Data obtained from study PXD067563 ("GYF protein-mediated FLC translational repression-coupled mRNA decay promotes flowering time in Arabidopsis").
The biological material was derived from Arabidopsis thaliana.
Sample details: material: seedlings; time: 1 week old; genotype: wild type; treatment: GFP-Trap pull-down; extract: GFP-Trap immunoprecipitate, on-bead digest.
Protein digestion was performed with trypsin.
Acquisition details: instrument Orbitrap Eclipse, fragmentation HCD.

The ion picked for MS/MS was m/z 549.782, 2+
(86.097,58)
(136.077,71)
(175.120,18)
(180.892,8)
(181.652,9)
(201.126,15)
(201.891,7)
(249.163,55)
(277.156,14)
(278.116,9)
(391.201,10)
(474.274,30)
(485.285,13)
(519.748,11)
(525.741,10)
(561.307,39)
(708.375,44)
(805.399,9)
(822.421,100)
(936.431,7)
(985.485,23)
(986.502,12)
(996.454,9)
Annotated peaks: y1 +R = 175.120, y4 +PTT = 474.274, y5 +S = 561.307, y6 +F = 708.375, y7 +N = 822.421, y8 +Y = 985.485, b2 +IY = 277.156, b3 +N = 391.201, b7-H2O = 805.399, a2 = 249.163, YN internal = 278.116, immonium L/I = 86.097, immonium Y = 136.077
Interpretation: IYNFSPTTR
Confidence: firm
Matched intensity: 83% | Backbone bonds with an ion: 6 of 8 | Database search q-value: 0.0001 | Protein: Peroxidase 45 (PER45, Q96522) | Position in protein: 207-215 | Protein's organism: Arabidopsis thaliana | Observed mass: 1097.549 Da